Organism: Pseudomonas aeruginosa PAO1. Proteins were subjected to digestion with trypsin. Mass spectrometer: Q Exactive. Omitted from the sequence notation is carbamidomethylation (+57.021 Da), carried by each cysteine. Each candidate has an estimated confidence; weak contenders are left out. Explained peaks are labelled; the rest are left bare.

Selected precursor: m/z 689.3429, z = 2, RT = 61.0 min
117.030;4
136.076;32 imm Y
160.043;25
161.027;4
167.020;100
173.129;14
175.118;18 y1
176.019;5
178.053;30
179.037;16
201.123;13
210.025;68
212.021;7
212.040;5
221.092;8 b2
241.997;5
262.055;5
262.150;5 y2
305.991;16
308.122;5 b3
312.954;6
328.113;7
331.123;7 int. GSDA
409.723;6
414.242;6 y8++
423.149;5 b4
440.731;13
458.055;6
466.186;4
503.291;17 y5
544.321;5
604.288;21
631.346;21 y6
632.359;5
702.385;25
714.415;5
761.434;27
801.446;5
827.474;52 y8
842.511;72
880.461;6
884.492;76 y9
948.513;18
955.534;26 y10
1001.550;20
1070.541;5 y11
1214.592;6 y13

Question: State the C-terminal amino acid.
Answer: It is arginine (R).

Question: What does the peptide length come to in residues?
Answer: Length: 14 residues.

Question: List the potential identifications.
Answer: YGSDAGPVQAGISR
Est. probability: 99%

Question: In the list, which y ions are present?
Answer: y1, y2, y5, y6, y8, y9, y10, y11 and y13.